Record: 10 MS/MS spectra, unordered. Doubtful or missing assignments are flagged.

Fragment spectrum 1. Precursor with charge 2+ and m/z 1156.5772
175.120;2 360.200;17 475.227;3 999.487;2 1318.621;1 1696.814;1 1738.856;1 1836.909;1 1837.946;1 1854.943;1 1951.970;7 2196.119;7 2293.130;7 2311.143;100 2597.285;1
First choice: DLAQAVSGVWERPAQEVN[Deamidated]GQR via the M+1 peak (60%)
Interpreted peaks: prec at 2311.14, y3 at 360.20, y20 at 2196.12, b18 at 1951.97, y4 at 475.23, y1 at 175.12, y9 at 999.49, y15-NH3 at 1696.81

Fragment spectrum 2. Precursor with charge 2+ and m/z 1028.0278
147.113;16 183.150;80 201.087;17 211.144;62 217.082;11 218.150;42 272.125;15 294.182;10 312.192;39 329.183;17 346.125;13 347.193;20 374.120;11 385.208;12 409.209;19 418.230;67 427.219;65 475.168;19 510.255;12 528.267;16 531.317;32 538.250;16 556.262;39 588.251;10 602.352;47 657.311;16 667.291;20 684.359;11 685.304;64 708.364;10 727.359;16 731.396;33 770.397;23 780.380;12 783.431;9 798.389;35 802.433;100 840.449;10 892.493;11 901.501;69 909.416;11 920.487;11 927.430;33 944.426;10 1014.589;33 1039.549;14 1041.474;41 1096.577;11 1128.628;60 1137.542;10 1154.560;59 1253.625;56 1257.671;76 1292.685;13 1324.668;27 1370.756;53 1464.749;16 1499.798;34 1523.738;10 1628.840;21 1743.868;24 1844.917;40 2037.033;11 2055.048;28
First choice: PLTDEELENLVAEAIAEAK (99%)
Order not fixed by the main ion series: P1-L2
Interpreted peaks: y8 at 802.43, a2 at 183.15, y12 at 1257.67, y9 at 901.50, y4 at 418.23, b4 at 427.22, b6 at 685.30, b2 at 211.14, y11 at 1128.63, b10 at 1154.56, b11 at 1253.63, y13 at 1370.76, y6 at 602.35, y2 at 218.15, b9 at 1041.47, y17 at 1844.92, b5 at 556.26, b3 at 312.19, b7 at 798.39, y14 at 1499.80, b8 at 927.43, y10 at 1014.59, y7 at 731.40, y5 at 531.32, prec at 2055.05, b12 at 1324.67, y16 at 1743.87, a7 at 770.40, y15 at 1628.84, b6-H2O at 667.29, y3 at 347.19, b4-H2O at 409.21, TDEE internal at 475.17, y3-H2O at 329.18, AE internal at 201.09, a6 at 657.31, b5-H2O at 538.25, a5 at 528.27, y1 at 147.11, AEA internal at 272.13, TDE internal at 346.13, AEAI internal at 385.21, b7-H2O at 780.38, DEE internal at 374.12, TD internal at 217.08, b8-H2O at 909.42, b10-NH3 at 1137.54, b3-H2O at 294.18

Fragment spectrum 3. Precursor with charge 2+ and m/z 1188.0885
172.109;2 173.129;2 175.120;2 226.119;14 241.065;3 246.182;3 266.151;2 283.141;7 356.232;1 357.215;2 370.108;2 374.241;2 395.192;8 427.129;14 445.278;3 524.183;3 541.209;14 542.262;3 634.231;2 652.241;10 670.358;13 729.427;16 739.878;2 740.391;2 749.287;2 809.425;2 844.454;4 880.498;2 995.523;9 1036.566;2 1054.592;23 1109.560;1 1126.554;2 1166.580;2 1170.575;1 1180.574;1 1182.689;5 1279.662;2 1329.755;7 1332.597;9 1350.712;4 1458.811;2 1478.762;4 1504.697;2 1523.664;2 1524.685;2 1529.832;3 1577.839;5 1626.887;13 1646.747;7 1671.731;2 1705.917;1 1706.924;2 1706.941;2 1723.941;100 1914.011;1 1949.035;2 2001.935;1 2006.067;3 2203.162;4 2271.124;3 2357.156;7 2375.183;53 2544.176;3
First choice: C[Pyro-carbamidomethyl]PEGPQPPAEFKPIDGGGLAQVK (75%)
Interpreted peaks: y17 at 1723.94, prec at 2375.18, y11 at 1054.59, y8 at 729.43, PQ internal at 226.12, b4 at 427.13, PPAEFK internal at 670.36, y16 at 1626.89, b6 at 652.24, PPAE internal at 395.19, b15 at 1646.75, y13 at 1329.76, GPQ internal at 283.14, y12 at 1182.69, y9 at 844.45, PPAEF internal at 542.26, y4 at 445.28, b5 at 524.18, y20 at 2006.07, y15 at 1529.83, y2 at 246.18, b2 at 241.07, y3 at 374.24, y14 at 1458.81, b6-H2O at 634.23, y17-NH3 at 1706.92, b3 at 370.11, PPA internal at 266.15, b7 at 749.29, y3-NH3 at 357.22, y17-H2O at 1705.92, y3-H2O at 356.23, b20 at 2001.94

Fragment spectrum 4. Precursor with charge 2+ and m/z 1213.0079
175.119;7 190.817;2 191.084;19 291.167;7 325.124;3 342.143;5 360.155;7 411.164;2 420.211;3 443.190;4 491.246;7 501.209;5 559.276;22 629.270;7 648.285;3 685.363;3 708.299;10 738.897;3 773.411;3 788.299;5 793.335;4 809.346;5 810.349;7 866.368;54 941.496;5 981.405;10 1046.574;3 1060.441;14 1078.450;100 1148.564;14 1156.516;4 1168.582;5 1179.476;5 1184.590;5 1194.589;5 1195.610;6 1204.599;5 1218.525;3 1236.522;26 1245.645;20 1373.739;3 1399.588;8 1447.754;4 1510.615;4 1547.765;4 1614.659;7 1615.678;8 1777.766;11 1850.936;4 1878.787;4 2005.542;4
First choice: SGSGAWTYSQYGTPN[Deamidated]GTGC[Carbamidomethyl]AESGK via the M+1 peak (90%)
Order not fixed by the main ion series: S1-A5, S9-Q10, G12-T13, G18-C19, S22-K24
Interpreted peaks: y11 at 1078.45, y9 at 866.37, y13 at 1236.52, y11-H2O at 1060.44, y17 at 1777.77, y7 at 708.30, y10 at 981.41, b16 at 1615.68, y14 at 1399.59, y3 at 291.17, b5 at 360.16, b8 at 810.35, b7-H2O at 629.27, y16 at 1614.66, y5 at 491.25, b5-H2O at 342.14, y8 at 809.35, y15-NH3 at 1510.62, y18 at 1878.79, y13-H2O at 1218.53, y4 at 420.21

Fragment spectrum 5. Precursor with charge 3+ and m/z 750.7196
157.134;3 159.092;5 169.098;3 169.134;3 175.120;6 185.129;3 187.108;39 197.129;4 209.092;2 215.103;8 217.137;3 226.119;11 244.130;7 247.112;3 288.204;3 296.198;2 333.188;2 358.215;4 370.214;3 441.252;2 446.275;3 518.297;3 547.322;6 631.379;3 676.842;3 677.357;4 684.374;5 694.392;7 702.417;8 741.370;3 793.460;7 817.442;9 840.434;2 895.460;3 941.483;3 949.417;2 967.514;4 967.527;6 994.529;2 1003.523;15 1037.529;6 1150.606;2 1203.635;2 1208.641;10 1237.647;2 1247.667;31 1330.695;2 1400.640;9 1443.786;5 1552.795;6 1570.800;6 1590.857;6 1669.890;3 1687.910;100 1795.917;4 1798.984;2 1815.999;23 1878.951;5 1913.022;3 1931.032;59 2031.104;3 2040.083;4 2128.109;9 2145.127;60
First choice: HVGAALPSMPHIRMTVDM[Oxidation]LR via the M+2 peak (20%); else HVGAALPSMPHIRM[Oxidation]TVDMLR via the M+2 peak (10%)
The site of the modification is ambiguous.
Interpreted peaks, taking the likeliest candidate: y8 at 1037.53, y1 at 175.12, b13++ at 684.37, b17-H2O at 1795.92, y2 at 288.20, y9 at 1150.61

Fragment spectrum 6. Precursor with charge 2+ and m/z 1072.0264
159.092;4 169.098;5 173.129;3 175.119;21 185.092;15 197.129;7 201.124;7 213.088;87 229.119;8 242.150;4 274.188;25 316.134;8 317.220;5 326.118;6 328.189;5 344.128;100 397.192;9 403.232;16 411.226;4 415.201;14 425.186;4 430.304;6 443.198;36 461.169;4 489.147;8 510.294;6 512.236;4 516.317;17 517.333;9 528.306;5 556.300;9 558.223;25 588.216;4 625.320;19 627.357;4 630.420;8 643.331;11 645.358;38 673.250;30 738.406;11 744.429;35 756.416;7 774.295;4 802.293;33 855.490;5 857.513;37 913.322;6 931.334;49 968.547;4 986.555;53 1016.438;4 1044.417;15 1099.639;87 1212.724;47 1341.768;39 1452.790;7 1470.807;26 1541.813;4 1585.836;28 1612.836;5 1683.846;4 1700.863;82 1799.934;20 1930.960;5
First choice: [Delta:H(2)C(2)]-ADMVDDEEILELVELEVR (90%)
Order not fixed by the main ion series: A1-D2
Interpreted peaks: b3 at 344.13, b2 at 213.09, y9 at 1099.64, y14 at 1700.86, y8 at 986.56, b8 at 931.33, y10 at 1212.72, y11 at 1341.77, y5 at 645.36, y7 at 857.51, b4 at 443.20, y6 at 744.43, b7 at 802.29, b6 at 673.25, y13 at 1585.84, y12 at 1470.81, b5 at 558.22, y2 at 274.19, y1 at 175.12, y15 at 1799.93, y4 at 516.32, y3 at 403.23, b9 at 1044.42, a2 at 185.09, a4 at 415.20, VE internal at 229.12, a3 at 316.13, DDEE internal at 489.15, y12-H2O at 1452.79, VE-CO internal at 201.12, b3-H2O at 326.12, b8-H2O at 913.32, y16 at 1930.96, DMVD internal at 461.17, b4-H2O at 425.19, y14-NH3 at 1683.85, y8-H2O at 968.55, a7 at 774.30

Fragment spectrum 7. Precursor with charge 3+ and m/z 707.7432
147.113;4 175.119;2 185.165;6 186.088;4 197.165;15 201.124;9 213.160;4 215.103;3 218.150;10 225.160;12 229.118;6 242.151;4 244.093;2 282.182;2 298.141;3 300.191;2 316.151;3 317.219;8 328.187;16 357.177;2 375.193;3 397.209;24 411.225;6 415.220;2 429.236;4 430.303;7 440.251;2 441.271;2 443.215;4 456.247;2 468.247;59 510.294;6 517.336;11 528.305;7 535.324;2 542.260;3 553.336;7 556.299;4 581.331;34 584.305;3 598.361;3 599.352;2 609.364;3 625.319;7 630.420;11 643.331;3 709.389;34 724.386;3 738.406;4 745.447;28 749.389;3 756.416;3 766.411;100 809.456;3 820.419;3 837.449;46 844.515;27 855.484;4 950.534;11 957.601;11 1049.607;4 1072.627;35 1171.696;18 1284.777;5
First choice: [Delta:H(2)C(2)]-VVGDALQGALVDLVDLSLVAK (90%)
Order not fixed by the main ion series: V1-V2
Interpreted peaks: b8 at 766.41, b5 at 468.25, b9 at 837.45, y10 at 1072.63, b7 at 709.39, b6 at 581.33, y7 at 745.45, y8 at 844.52, b4 at 397.21, y11 at 1171.70, LVD internal at 328.19, a2 at 197.17, b2 at 225.16, y9 at 957.60, b10 at 950.53, y6 at 630.42, y5 at 517.34, y2 at 218.15, y2-NH3 at 201.12, y3 at 317.22, y4 at 430.30, a6 at 553.34, y10-NH3++ at 528.31, LV-CO internal at 185.17, DL internal at 229.12, y12 at 1284.78, LV internal at 213.16, DLVD internal at 443.22, y1 at 147.11, b11 at 1049.61, QG internal at 186.09, DLSL internal at 429.24, LQ internal at 242.15, b9-NH3 at 820.42, a9 at 809.46, VD internal at 215.10, DLS-H2O internal at 298.14, b8-NH3 at 749.39, DLS internal at 316.15, b3 at 282.18, y3-NH3 at 300.19, GDAL internal at 357.18, LVDL internal at 441.27, a5 at 440.25, VDLS internal at 415.22, GDA internal at 244.09

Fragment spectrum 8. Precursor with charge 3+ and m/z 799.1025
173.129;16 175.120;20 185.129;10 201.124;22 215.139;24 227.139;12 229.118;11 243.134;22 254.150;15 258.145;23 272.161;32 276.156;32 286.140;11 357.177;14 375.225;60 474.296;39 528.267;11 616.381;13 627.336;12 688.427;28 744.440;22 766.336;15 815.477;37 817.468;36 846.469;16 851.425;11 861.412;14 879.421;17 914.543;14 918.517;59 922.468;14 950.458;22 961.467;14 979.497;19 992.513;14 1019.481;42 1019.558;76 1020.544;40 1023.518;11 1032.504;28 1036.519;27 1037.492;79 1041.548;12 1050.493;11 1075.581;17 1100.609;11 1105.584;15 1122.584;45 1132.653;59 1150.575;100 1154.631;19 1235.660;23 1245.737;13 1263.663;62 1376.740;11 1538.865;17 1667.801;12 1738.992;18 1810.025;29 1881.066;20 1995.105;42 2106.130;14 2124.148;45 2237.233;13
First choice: not identified

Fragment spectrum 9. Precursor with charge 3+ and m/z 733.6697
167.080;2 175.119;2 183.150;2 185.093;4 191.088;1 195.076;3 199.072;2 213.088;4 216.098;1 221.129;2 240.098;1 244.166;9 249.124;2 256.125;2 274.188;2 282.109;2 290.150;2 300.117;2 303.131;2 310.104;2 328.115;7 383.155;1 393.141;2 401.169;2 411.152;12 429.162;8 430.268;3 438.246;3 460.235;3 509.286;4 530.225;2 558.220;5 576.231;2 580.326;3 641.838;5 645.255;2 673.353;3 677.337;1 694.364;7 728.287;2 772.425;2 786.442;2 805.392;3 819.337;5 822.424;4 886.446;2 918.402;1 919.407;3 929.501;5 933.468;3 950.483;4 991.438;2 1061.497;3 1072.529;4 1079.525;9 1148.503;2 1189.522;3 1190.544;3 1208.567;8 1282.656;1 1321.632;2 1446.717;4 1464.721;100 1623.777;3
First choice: [Delta:H(2)C(2)]-EGDTFSTNLEEQQNAAGHPK (90%)
Order not fixed by the main ion series: E1-G2, S6-L9, G17-H18, P19-K20
Interpreted peaks: b4-H2O at 411.15, y2 at 244.17, y10 at 1079.53, y11 at 1208.57, b4 at 429.16, b3 at 328.12, y7 at 694.36, b5-H2O at 558.22, y8 at 822.42, y9 at 950.48, y5 at 509.29, b2 at 213.09, a2 at 185.09, y6 at 580.33, y4 at 438.25, y8-NH3 at 805.39, b2-H2O at 195.08, y15 at 1623.78, b9 at 991.44, a4 at 401.17, TF internal at 249.12, b5 at 576.23, b3-H2O at 310.10, TF-CO internal at 221.13, STN internal at 303.13, b6-H2O at 645.26, a3 at 300.12, TN internal at 216.10, y7-NH3 at 677.34

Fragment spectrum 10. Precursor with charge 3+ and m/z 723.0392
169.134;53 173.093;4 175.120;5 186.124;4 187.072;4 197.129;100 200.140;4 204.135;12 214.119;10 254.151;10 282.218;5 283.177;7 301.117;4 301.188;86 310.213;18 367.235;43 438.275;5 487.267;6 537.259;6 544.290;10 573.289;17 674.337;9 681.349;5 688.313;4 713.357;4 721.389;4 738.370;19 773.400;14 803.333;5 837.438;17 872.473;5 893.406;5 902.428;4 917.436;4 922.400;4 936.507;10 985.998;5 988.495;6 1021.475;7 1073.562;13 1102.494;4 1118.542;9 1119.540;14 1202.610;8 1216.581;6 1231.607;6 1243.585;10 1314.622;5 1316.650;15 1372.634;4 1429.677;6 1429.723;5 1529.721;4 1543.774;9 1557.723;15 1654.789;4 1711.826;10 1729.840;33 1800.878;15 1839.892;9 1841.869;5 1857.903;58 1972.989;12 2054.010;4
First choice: [Delta:H(2)C(2)]-LGLGAGENLNEHVVGHGWPGK (90%)
Order not fixed by the main ion series: L1-G2, G6-E7, N8-L9, V14-G15, G20-K21
Interpreted peaks: b2 at 197.13, y3 at 301.19, y18 at 1857.90, a2 at 169.13, b4 at 367.24, y16 at 1729.84, b3 at 310.21, y8 at 837.44, y17 at 1800.88, y12 at 1316.65, y10 at 1073.56, y2 at 204.14, y16-H2O at 1711.83, y5 at 544.29, y9 at 936.51, y18-H2O at 1839.89, y14 at 1543.77, y11 at 1202.61, y3-H2O at 283.18, y4 at 487.27, b12 at 1231.61, b5 at 438.28, y19++ at 986.00, a3 at 282.22, y6 at 681.35, y2-H2O at 186.12, GE internal at 187.07, GEN internal at 301.12

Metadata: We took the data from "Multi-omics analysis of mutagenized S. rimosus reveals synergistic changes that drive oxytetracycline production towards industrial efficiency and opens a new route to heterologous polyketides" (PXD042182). The sample derives from Streptomyces rimosus subsp. rimosus. Digestion was done with trypsin. Instrument = Q Exactive HF. Processing: isotope clusters collapsed and converted to charge 1; other peaks left as measured.